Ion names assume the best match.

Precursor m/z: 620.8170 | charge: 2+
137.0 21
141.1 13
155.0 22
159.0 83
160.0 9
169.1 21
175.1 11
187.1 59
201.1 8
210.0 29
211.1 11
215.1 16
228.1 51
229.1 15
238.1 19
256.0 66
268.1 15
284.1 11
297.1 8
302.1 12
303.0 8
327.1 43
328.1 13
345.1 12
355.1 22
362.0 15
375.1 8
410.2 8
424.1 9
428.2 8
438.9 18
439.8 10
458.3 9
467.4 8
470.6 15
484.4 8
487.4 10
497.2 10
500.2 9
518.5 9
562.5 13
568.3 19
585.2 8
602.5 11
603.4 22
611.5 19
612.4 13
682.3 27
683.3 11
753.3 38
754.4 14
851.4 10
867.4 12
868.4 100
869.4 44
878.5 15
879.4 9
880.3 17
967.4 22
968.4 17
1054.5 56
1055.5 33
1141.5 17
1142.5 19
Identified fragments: y_1 +K(+8) at 155.0; y_2 +I at 268.1; y_5 +GNE at 568.3; y_6 +N at 682.3; y_7 +A at 753.3; y_8 +D at 868.4; y_9 +V at 967.4; y_9^2 at 484.4; y_10 +S at 1054.5; y_11 +S at 1141.5; b_2 +VS at 187.1; y_1-H2O at 137.0; y_8-NH3 at 851.4; b_2-H2O at 169.1; b_3-H2O at 256.0; b_4-H2O at 355.1; a_2 at 159.0; a_4 at 345.1; y_6 13C at 683.3; y_7 13C at 754.4; y_8 13C at 869.4; y_9 13C at 968.4; y_10 13C at 1055.5
Top hit: VSSVDANGNEIK(+8) (high, 99%)
Modifications: a heavy SILAC label on K12 | Molecular formula: C44[13C]6H85N13[15N]2O21 | Monoisotopic mass: 1239.6186 Da | Protein match: Transcription elongation factor SPT5 (SPT5, P27692) | Position in protein: 695-706 | Species: Saccharomyces cerevisiae | Neutral mass: 1239.619 Da

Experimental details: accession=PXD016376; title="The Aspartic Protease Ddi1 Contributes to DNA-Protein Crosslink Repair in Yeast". In terms of species, the sample is from Saccharomyces cerevisiae. The study asks whether the conserved aspartic protease Ddi1 helps repair DNA-protein crosslinks in budding yeast. Chromatin from yeast lacking WSS1 and DDI1, complemented with either wild-type DDI1 or the protease-dead ddi1-D220A and treated with hydroxyurea, was compared by SILAC proteomics. The sample: material: chromatin fraction. Proteolysis: trypsin. Note that the data were acquired on Orbitrap Fusion with HCD fragmentation. Fragment tolerance: 0.5 m/z.